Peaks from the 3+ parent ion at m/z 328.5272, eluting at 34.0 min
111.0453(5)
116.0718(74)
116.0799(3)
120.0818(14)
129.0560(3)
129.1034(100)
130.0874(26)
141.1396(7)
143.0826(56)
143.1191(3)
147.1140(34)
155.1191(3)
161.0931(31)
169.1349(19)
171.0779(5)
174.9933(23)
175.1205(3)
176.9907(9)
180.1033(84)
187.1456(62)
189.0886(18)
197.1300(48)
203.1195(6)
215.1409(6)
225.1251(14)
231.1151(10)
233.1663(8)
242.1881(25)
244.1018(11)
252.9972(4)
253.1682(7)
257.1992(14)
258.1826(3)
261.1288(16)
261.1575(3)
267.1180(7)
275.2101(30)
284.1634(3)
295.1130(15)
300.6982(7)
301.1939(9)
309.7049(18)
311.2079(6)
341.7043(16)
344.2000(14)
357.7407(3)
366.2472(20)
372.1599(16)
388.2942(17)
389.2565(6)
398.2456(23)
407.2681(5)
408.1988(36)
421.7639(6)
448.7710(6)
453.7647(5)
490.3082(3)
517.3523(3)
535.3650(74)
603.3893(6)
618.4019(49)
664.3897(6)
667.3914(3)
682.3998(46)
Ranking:
- STLM[Oxidation]FLKK | confident
Formula: C45H78N10O12S; Calculated mass: 982.5521 Da; Precursor error: +7.7 ppm; Share of listed intensity explained: 49%; Bonds covered: 7 of 7; Taxon: Homo sapiens; Observed mass: 982.560 Da
Annotation: 120.0818 immonium F, 129.1034 y1-H2O+, 130.0874 y1-NH3+, 147.1140 y1+, 161.0931 a2+, 171.0779 b2-H2O+, 189.0886 b2+, 257.1992 y2-H2O+, 258.1826 y2-NH3+, 275.2101 y2+, 284.1634 b3-H2O+, 309.7049 y5-CH4SO++, 341.7043 y5++, 366.2472 y6-CH4SO++, 388.2942 y3+, 389.2565 internal FLK, 398.2456 y6++, 408.1988 internal LM[Oxidation]F, 448.7710 y7++, 517.3523 y4-H2O+, 535.3650 y4+, 618.4019 y5-CH4SO+, 682.3998 y5+

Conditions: Taxon: Homo sapiens. Peptides were produced with trypsin as the protease. Peptides were fragmented with HCD.